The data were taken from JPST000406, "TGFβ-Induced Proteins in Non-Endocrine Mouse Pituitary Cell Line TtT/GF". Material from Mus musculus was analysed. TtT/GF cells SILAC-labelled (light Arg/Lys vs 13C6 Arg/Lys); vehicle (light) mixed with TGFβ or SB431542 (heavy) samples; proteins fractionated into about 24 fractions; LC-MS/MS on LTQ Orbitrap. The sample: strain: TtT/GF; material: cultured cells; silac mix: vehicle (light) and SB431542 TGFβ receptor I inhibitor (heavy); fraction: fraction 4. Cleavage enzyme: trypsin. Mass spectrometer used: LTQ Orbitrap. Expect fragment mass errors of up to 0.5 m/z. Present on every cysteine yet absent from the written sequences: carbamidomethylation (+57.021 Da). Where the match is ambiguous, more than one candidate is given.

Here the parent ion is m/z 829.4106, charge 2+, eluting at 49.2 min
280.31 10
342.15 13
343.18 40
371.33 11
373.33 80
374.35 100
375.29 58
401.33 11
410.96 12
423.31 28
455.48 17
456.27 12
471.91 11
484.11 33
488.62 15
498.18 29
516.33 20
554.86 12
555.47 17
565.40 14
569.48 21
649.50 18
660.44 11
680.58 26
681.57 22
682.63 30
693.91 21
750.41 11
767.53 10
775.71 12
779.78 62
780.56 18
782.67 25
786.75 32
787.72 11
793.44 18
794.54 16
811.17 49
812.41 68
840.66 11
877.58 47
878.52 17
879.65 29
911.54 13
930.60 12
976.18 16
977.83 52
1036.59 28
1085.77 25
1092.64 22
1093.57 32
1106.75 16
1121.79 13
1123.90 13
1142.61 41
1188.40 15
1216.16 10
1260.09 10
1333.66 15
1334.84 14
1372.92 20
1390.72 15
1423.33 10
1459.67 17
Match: SLAMLGSSEDNTALSR[Label:13C(6)] (0.85) or something else (0.15)
PTMs: a heavy SILAC label on R16 | Calculated mass: 1656.8084 Da | Intensity explained: 14% | Backbone bonds with an ion: 6 of 15 | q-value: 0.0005 | Organism: Mus musculus | Precursor neutral mass: 1656.807 Da
Peak labels:
280.31 10 ?
342.15 13 ?
343.18 40 ?
371.33 11 ?
373.33 80 ?
374.35 100 ?
375.29 58 ?
401.33 11 ?
410.96 12 ?
423.31 28 ?
455.48 17 ?
456.27 12 ?
471.91 11 ?
484.11 33 ?
488.62 15 a5
498.18 29 ?
516.33 20 b5
554.86 12 ?
555.47 17 b6-H2O
565.40 14 ?
569.48 21 ?
649.50 18 y6-H2O
660.44 11 b7
680.58 26 ?
681.57 22 ?
682.63 30 ?
693.91 21 ?
750.41 11 ?
767.53 10 ?
775.71 12 ?
779.78 62 ?
780.56 18 ?
782.67 25 y7
786.75 32 ?
787.72 11 ?
793.44 18 ?
794.54 16 ?
811.17 49 ?
812.41 68 ?
840.66 11 ?
877.58 47 ?
878.52 17 ?
879.65 29 ?
911.54 13 y8
930.60 12 ?
976.18 16 ?
977.83 52 ?
1036.59 28 ?
1085.77 25 y10
1092.64 22 ?
1093.57 32 ?
1106.75 16 ?
1121.79 13 ?
1123.90 13 ?
1142.61 41 y11
1188.40 15 ?
1216.16 10 ?
1260.09 10 ?
1333.66 15 ?
1334.84 14 ?
1372.92 20 b14-H2O
1390.72 15 b14
1423.33 10 ?
1459.67 17 ?